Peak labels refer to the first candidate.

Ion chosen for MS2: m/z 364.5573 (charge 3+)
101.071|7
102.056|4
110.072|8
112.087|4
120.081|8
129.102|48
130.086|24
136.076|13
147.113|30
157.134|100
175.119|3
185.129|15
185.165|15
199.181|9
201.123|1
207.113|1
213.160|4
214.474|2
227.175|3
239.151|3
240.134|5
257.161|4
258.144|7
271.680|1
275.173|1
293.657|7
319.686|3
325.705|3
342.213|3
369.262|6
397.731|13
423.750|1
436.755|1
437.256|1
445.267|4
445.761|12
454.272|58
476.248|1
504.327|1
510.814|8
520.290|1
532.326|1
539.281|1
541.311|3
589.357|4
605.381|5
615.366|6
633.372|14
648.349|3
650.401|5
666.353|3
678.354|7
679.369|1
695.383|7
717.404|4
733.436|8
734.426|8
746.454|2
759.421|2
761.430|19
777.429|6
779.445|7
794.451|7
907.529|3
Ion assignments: 101.071 (Q immonium), 112.087 (R-NH3 immonium), 129.102 (y1-H2O+), 130.086 (y1-NH3+), 136.076 (Y immonium), 147.113 (y1+), 157.134 (a2+), 185.129 (b2+), 185.165 (internal-LV-CO), 199.181 (internal-IL-CO), 213.160 (internal-LV), 227.175 (internal-IL), 257.161 (y2-H2O+), 258.144 (y2-NH3+), 275.173 (y2+), 369.262 (internal-LVR), 397.731 (y6++), 445.267 (y7-H2O++), 445.761 (y7-NH3++), 454.272 (y7++), 510.814 (y8++), 520.290 (internal-VRYT), 532.326 (internal-LVRY), 539.281 (y4+), 678.354 (y5-NH3+), 695.383 (y5+), 777.429 (y6-NH3+), 794.451 (y6+), 907.529 (y7+)
Match: AILVRYTQK
Confidence in the match: 0.99
Modified residues: none | Elemental formula: C50H86N14O13 | Theoretical neutral mass: 1090.6499 Da | Mass error: +0.2 ppm | Share of listed intensity explained: 73% | Cleavages seen: 7 of 8 | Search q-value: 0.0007 | Protein: Albumin (Alb, P07724) | Position in protein: 430-438 | Protein's organism: Mus musculus

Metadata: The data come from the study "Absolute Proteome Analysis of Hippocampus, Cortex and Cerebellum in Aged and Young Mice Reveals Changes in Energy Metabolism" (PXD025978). Material from Mus musculus was analysed. enzyme=trypsin. Mass spectrometer: Q Exactive HF. Fragmentation method: HCD.